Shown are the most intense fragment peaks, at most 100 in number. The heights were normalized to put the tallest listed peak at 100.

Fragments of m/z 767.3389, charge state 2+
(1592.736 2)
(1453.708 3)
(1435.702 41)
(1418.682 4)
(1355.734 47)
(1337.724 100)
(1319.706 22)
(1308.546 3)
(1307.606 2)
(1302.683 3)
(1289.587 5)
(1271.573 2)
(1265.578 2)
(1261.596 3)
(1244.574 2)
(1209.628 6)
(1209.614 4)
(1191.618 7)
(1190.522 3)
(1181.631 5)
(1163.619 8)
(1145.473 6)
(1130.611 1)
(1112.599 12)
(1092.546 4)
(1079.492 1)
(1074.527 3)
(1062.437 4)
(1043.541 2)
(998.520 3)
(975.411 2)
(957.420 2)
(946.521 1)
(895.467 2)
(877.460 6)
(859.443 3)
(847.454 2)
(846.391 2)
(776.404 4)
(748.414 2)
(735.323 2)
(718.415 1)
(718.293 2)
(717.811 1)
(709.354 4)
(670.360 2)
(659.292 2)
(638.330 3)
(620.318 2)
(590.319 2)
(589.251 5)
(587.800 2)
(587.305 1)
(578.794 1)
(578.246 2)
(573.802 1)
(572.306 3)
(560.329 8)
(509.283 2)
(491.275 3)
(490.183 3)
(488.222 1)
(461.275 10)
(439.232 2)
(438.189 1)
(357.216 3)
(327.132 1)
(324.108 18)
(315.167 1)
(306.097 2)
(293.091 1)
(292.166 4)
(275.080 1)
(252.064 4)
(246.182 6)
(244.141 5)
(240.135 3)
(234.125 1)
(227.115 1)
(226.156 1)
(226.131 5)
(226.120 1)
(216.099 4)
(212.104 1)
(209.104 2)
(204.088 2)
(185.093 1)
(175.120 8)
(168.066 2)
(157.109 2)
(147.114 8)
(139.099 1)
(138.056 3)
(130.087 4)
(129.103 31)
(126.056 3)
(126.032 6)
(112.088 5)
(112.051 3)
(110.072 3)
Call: RS[+79.9663]PS[+79.9663]VEKESQVK [confident, 99%]
Mods: phosphorylation on S2 and phosphorylation on S4; Formula: C57H102N18O27P2; Calculated mass: 1532.6637 Da; Precursor mass error: -0.3 ppm; Matched intensity: 24%; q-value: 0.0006; Order taken from the database: R1-S2, P3-S4, S9-Q10
Peak assignments: 147.114 y1 | 246.182 y2 | 461.275 y4 | 590.319 y5 | 718.415 y6 | 847.454 y7 | 946.521 y8 | 324.108 b2 | 129.103 y1-H2O | 130.087 y1-NH3 | 357.216 y3-NH3 | 572.306 y5-H2O | 1112.599 y10-H3PO4 | 226.131 b2-H3PO4 | 306.097 b2-H2O | 490.183 b4-H3PO4 | 589.251 b5-H3PO4 | 718.293 b6-H3PO4 | 846.391 b7-H3PO4 | 488.222 b8-H3PO4^2 | 1190.522 b10-H3PO4 | 1289.587 b11-H3PO4 | 112.088 imm R-NH3

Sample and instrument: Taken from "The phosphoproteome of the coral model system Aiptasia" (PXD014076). Taxonomy: Exaiptasia diaphana. The sample: material: whole anemones; extract: TiO2 phosphopeptide enrichment after high pH fractionation. Proteins were subjected to digestion with trypsin. Processing: isotope clusters collapsed and converted to charge 1; other peaks left as measured.